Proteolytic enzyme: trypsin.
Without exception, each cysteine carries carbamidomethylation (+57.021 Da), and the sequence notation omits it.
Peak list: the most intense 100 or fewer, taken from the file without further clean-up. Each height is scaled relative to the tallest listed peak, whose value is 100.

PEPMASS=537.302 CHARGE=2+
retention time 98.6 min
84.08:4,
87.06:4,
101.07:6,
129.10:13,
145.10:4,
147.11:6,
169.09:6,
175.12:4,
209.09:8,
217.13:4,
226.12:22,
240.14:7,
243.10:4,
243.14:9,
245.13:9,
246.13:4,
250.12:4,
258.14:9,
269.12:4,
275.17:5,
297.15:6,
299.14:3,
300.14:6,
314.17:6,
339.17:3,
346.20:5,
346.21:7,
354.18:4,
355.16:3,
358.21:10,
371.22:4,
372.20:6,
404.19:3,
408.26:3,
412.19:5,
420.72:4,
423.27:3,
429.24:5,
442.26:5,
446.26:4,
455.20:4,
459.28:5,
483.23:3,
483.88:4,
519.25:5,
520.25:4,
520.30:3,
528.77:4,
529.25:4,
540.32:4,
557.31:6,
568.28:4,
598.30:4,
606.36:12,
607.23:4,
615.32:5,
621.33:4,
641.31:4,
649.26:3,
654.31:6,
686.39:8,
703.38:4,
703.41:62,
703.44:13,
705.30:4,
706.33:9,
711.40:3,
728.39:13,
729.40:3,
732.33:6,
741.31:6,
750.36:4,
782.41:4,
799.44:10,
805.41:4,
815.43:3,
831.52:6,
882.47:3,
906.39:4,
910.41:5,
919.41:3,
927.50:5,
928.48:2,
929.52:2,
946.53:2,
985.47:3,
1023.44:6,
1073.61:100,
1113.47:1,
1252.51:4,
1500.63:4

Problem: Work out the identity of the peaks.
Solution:
1073.61: prec
703.41: y(6)
226.12: b(5)-NH3^2
728.39: b(7)
129.10: y(1)-H2O
606.36: y(5)
799.44: b(8)
258.14: y(2)-NH3
686.39: y(6)-NH3
346.21: y(3)
101.07: a(2)
557.31: internal PFLAQ
831.52: y(7)
147.11: y(1)
275.17: y(2)
927.50: b(9)
615.32: b(6)
442.26: y(4)-NH3
598.30: b(6)-NH3
782.41: b(8)-NH3
243.10: b(3)
354.18: b(4)-NH3
84.08: Imm-K-NH3
729.40: b(7) M+1
711.40: b(7)-NH3

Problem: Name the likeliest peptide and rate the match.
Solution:
1. GANKPFLAQK, 99%

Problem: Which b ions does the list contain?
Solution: b3, b6, b7, b8 and b9.

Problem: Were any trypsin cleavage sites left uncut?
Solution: No site was missed.